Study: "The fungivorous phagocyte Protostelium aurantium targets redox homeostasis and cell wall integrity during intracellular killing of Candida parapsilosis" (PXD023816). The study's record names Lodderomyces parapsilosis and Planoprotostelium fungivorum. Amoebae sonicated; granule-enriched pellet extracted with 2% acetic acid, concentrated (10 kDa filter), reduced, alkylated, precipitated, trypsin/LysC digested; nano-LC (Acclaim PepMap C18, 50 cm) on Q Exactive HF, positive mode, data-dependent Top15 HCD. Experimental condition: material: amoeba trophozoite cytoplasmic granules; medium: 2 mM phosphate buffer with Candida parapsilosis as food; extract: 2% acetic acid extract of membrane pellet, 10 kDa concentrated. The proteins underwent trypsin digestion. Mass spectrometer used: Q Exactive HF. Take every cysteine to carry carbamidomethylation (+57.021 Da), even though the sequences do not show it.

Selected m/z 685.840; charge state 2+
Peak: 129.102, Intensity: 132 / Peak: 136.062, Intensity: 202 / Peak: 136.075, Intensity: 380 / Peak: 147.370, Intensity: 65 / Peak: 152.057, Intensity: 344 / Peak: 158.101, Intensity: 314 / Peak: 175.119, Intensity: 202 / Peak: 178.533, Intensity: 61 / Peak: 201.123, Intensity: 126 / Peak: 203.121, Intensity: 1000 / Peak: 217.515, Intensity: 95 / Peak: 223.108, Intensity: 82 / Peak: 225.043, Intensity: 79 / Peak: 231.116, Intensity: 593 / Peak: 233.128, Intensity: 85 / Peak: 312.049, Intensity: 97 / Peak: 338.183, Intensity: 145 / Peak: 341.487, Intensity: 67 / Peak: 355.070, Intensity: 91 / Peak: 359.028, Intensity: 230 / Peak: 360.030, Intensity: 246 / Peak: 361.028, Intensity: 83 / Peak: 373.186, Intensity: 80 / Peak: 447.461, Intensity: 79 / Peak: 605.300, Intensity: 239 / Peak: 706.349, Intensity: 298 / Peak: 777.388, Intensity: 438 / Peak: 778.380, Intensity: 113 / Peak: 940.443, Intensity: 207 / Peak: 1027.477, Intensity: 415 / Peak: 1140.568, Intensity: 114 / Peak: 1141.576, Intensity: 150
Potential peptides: {"MVISYATSGANTR": "confident"}
Mods: none | Calculated monoisotopic mass: 1369.6660 Da | Intensity explained: 62% | Cleavages seen: 7 of 12
Peak assignments:
ion	m/z
a2	203.121
b2	231.116
y8	777.388
y10	1027.477
Imm-Y	136.075
y7	706.349
y6	605.300
y9	940.443
y1	175.119
y11 isotope	1141.576
int. IS	201.123
y11	1140.568
y3-NH3	373.186